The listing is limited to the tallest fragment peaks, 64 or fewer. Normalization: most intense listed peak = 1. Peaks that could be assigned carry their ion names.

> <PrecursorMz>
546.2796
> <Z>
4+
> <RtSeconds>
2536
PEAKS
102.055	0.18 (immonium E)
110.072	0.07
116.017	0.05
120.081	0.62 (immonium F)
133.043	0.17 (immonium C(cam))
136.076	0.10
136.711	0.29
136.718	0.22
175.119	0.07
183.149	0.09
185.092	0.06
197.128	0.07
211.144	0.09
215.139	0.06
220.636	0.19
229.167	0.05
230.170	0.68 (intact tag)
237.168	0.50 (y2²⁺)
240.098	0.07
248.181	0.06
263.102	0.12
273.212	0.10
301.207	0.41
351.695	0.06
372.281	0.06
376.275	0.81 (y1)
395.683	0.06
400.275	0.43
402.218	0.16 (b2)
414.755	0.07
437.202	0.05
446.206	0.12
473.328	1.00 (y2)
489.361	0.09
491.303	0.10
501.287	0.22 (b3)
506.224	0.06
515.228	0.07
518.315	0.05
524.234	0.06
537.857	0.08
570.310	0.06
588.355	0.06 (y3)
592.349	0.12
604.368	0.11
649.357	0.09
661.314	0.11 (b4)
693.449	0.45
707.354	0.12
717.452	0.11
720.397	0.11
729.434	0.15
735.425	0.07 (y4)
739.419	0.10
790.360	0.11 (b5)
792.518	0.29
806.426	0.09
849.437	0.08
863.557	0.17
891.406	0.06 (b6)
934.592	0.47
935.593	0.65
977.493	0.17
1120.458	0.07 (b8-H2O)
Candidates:
#1 (+229.16)-GDVC(+57.02)ETC(+57.02)SPLVFDPK(+229.16) [0.99]
Calculated mass: 2181.0852 Da; Error: +1.9 ppm; Share of listed intensity explained: 41%; Bonds covered: 9 of 14; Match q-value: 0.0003; Source protein: Phosphoribosyl-AMP cyclohydrolase (hisI, A0A6P1ZJB6); Neutral mass: 2181.089 Da

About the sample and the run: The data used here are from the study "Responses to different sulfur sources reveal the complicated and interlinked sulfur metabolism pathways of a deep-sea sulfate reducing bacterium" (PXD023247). The analysed material came from Oceanidesulfovibrio marinus. The peptides come from proteins digested with trypsin. For these measurements the instrument was Q Exactive Plus and fragmentation was done by HCD.